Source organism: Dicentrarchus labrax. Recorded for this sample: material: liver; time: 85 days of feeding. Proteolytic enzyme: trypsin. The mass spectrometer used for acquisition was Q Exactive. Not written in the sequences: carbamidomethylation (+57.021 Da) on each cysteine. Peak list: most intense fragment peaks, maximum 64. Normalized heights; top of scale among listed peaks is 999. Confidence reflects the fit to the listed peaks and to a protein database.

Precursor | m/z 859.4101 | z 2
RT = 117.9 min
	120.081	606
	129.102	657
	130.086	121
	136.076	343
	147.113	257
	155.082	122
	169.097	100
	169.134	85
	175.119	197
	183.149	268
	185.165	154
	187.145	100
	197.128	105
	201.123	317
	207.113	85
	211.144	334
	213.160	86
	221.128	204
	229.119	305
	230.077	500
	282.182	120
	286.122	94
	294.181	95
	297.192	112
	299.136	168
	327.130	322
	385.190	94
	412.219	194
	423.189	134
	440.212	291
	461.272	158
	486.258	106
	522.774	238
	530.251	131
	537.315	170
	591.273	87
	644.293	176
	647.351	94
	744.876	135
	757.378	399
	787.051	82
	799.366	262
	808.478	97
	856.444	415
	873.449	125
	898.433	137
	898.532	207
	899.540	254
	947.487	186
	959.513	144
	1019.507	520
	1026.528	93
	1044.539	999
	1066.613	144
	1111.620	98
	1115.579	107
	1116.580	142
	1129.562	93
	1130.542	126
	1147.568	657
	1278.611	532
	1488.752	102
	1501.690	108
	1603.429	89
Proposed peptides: {"DNPLMQYVLNHSMR": "99%"}
Mods: none
Elemental formula: C73H116N22O22S2
Calculated mass: 1716.8076 Da
Neutral mass: 1716.806 Da
Order taken from the database: D1-N2, H11-M13
Explained peaks:
	120.081	606 "?"
	129.102	657 "?"
	130.086	121 "?"
	136.076	343 "imm. Y"
	147.113	257 "?"
	155.082	122 "?"
	169.097	100 "?"
	169.134	85 "?"
	175.119	197 "y1"
	183.149	268 "?"
	185.165	154 "?"
	187.145	100 "?"
	197.128	105 "?"
	201.123	317 "?"
	207.113	85 "?"
	211.144	334 "?"
	213.160	86 "?"
	221.128	204 "?"
	229.119	305 "?"
	230.077	500 "b2"
	282.182	120 "?"
	286.122	94 "?"
	294.181	95 "?"
	297.192	112 "?"
	299.136	168 "a3"
	327.130	322 "b3"
	385.190	94 "?"
	412.219	194 "a4"
	423.189	134 "b4-NH3"
	440.212	291 "b4"
	461.272	158 "?"
	486.258	106 "?"
	522.774	238 "?"
	530.251	131 "y4"
	537.315	170 "?"
	591.273	87 "?"
	644.293	176 "y5"
	647.351	94 "?"
	744.876	135 "y12^2+"
	757.378	399 "y6"
	787.051	82 "?"
	799.366	262 "?"
	808.478	97 "?"
	856.444	415 "y7"
	873.449	125 "?"
	898.433	137 "?"
	898.532	207 "?"
	899.540	254 "?"
	947.487	186 "?"
	959.513	144 "?"
	1019.507	520 "y8"
	1026.528	93 "?"
	1044.539	999 "?"
	1066.613	144 "?"
	1111.620	98 "?"
	1115.579	107 "?"
	1116.580	142 "?"
	1129.562	93 "y9-H2O"
	1130.542	126 "y9-NH3"
	1147.568	657 "y9"
	1278.611	532 "y10"
	1488.752	102 "y12"
	1501.690	108 "?"
	1603.429	89 "?"
Probably co-isolated: VETGVLKPGMVVTFAPPCLTTEVK/3 at m/z 858.46, with 147.11 = y1, 229.12 = b2, 486.26 = b5, 947.49 = y8, 1044.54 = y9, 1111.62 = b11, 1115.58 = y10